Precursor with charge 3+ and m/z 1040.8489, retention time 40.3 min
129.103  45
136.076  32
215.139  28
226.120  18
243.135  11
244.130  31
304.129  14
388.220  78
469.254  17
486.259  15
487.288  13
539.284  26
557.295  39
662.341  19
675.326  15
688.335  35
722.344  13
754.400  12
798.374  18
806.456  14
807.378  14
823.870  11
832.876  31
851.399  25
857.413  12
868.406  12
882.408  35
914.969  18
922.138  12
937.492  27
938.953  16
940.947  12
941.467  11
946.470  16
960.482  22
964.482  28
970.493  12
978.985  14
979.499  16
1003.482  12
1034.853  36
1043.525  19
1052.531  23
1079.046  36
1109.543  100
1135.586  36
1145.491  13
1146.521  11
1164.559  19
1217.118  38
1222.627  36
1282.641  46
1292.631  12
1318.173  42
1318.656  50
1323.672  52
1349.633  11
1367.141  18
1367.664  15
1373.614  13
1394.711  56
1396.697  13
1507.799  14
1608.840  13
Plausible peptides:
1. EIDKAMYLAEQGYTIATLGDMYRVPGSK: highly likely, 90%
Modified residues: none; Elemental formula: C138H218N34O44S2; Monoisotopic mass: 3119.5308 Da; Precursor mass error: -1.9 ppm; Explained intensity: 77%; Backbone bonds with an ion: 21 of 27; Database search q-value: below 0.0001
Annotation: 1109.54: y10+, 388.22: y4+, 1394.71: y13+, 1323.67: y12+, 1282.64: y23++, 129.10: y1-H2O+, 1318.17: y24++, 557.30: b5+, 1217.12: y22++, 1135.59: y21++, 1079.05: y20++, 1222.63: y11+, 1034.85: precursor-H2O+++, 688.34: b6+, 136.08: Imm-Y, 244.13: DK internal, 215.14: a2+, 964.48: b8+, 937.49: y8+, 539.28: b5-H2O+, 851.40: b7+, 1052.53: y9+, 1164.56: b10+, 662.34: y12++, 1043.53: y19++, 798.37: b14-H2O++, 914.97: y17++, 469.25: y8++, 946.47: b8-H2O+, 675.33: b12++, 486.26: b4+, 1507.80: y14+, 806.46: y7+, 807.38: b14++, 978.99: y18++, 1608.84: y15+, 487.29: y5+, 1292.63: b11+, 970.49: y18-NH3++, 940.95: b17-H2O++, 754.40: y14++, 941.47: b17-NH3++, 243.14: b2+, 1349.63: b12+

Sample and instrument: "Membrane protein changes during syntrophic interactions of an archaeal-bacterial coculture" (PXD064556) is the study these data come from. The study's record names Nitratidesulfovibrio vulgaris str. Hildenborough and Methanococcus maripaludis S2. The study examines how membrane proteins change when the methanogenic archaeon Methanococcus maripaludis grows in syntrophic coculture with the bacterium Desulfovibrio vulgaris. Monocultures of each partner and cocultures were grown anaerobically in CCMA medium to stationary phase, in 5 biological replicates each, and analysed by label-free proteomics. Experimental condition: treatment: monoculture; material: whole cells; medium: CCMA medium, anaerobic, 37 °C; time: stationary phase. The protease used was trypsin. Acquisition: HCD on Orbitrap Exploris 480.